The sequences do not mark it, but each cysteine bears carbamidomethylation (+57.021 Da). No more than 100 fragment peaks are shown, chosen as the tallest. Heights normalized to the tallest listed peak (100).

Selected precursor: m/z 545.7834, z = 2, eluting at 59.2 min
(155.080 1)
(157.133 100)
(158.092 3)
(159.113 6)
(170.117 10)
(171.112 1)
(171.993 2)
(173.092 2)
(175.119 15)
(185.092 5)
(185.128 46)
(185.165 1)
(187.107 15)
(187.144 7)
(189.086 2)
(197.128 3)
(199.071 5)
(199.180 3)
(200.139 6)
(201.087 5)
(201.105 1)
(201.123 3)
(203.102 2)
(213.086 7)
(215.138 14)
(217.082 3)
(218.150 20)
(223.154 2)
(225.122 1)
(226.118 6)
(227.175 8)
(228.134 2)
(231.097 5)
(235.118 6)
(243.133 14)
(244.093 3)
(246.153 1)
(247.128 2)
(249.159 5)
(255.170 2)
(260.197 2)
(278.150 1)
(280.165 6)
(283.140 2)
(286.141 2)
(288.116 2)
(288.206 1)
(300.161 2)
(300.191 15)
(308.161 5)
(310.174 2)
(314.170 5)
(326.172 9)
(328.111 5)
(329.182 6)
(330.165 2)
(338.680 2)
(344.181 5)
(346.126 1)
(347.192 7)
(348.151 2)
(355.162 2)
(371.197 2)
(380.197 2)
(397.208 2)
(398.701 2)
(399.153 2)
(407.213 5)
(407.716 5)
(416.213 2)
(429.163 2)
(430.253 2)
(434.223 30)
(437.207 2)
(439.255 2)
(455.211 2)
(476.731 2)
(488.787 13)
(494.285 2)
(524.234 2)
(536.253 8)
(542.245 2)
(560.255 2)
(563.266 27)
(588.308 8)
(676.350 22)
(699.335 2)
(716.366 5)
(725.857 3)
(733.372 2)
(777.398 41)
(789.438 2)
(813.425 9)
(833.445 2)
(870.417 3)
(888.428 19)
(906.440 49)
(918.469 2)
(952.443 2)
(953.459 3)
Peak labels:
mz,ion
218.150,y2
347.192,y3
434.223,y4
563.266,y5
676.350,y6
338.680,y6(2+)
777.398,y7
906.440,y8
185.128,b2
314.170,b3
200.139,y2-H2O
201.123,y2-NH3
329.182,y3-H2O
330.165,y3-NH3
416.213,y4-H2O
380.197,y7-H2O(2+)
888.428,y8-H2O
397.208,b4-H2O
157.133,a2
173.092,int. EA-CO
187.144,int. TL-CO
189.086,int. ES-CO
197.128,int. TL-H2O
199.071,int. ES-H2O
201.087,int. EA
203.102,int. ET-CO
213.086,int. ET-H2O
215.138,int. TL
217.082,int. ES
225.122,int. LE-H2O
231.097,int. ET
243.133,int. LE
288.116,int. SEA
326.172,int. LET-H2O
328.111,int. ESE-H2O
344.181,int. LET
346.126,int. ESE
Call: ALETLESEAK
Chance of being right: 99%
Chemical formula: C46H79N11O19 | Precursor error: -2.9 ppm | Share of listed intensity explained: 67% | Residues the ladder does not order: A1-L2, A9-K10

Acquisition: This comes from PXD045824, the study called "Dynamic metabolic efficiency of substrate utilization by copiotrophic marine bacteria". Species in the dataset: Alteromonas macleodii and Ruegeria pomeroyi DSS-3. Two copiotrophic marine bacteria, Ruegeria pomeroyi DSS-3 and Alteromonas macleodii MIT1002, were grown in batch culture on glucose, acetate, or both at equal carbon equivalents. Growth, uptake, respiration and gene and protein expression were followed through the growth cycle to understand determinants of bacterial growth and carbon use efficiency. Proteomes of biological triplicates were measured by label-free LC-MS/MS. The protease here was trypsin. The data come from Orbitrap Fusion.